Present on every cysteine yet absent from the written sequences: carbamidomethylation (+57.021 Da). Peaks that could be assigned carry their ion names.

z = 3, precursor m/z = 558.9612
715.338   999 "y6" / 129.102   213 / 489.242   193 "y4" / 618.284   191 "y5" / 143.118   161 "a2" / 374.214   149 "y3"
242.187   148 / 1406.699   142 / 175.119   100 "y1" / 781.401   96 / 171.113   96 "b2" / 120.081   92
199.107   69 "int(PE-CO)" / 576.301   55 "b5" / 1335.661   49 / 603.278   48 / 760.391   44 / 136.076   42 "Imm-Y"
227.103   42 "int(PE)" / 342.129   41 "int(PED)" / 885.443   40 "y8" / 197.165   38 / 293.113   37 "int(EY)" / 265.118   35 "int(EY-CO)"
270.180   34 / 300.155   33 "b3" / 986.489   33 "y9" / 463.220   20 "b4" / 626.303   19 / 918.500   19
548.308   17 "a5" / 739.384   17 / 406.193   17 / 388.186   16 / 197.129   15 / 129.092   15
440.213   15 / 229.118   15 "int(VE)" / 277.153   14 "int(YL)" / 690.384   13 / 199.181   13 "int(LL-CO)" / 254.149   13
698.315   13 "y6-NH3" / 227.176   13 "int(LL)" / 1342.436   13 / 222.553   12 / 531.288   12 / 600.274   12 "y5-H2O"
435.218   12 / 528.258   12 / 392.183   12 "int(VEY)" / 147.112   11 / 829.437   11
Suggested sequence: AVEYLLTGIPEDAQR
How sure: firm
Not ruled out: n/a
Modified residues: none | Formula: C74H119N19O25 | Explained intensity: 68% | Neutral mass: 1673.862 Da

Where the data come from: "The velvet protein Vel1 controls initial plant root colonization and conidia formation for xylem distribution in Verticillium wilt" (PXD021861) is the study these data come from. The sample analysed here came from Verticillium dahliae JR2. Proteolysis was carried out with trypsin. MS/MS acquired on Q Exactive HF. Multiply charged fragments may be listed at their singly charged m/z, since the data were charge-deconvoluted.